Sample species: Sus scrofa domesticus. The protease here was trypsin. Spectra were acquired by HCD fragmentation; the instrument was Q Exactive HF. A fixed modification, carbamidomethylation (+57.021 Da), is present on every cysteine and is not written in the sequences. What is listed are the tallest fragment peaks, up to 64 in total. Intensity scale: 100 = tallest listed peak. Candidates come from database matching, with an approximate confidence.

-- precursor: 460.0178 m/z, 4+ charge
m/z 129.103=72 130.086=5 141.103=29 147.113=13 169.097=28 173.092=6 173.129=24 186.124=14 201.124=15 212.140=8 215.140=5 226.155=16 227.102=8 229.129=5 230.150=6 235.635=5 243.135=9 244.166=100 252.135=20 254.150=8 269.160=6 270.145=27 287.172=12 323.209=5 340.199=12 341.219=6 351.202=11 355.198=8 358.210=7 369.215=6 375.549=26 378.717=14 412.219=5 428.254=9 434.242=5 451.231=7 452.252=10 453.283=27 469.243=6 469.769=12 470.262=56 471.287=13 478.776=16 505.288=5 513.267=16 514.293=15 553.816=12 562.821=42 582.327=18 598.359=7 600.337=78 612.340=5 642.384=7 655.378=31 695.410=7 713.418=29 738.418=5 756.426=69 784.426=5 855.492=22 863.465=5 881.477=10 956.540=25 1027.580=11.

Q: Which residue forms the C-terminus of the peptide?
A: It is lysine (K).

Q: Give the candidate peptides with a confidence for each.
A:
1. AGTKIELPATVTGKPEPK [0.99]

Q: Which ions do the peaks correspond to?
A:
244.166,y2
600.337,b6
129.103,y1-18
756.426,y7
470.262,y4
562.821,y11^2
655.378,y6
141.103,int. PA-28
713.418,b7
169.097,int. PA
453.283,b5-18
270.145,int. PAT
375.549,y11^3
956.540,y9
173.129,int. TV-28
855.492,y8
252.135,int. PAT-18
582.327,b6-18
226.155,y2-18
478.776,y9^2
514.293,y10^2
201.124,int. TV
378.717,y7^2
186.124,int. GK
147.113,y1
340.199,b4-18
469.769,y9-18^2
287.172,int. GTK
553.816,y11-18^2
1027.580,y10
452.252,y4-18
243.135,int. IE
428.254,y8^2
212.140,int. TK-18
355.198,y3-18
227.102,int. PE
358.210,b4
598.359,y5
695.410,b7-18
230.150,int. TK
269.160,int. GTK-18
173.092,int. AT
369.215,int. PATV
738.418,y7-18
505.288,y10-18^2
235.635,y4^2
412.219,int. GKPE
130.086,y1-17
215.140,int. IE-28

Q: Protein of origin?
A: Titin (A0A480SN35), residues 8479 to 8496 (other genes whose proteins hold it: 18).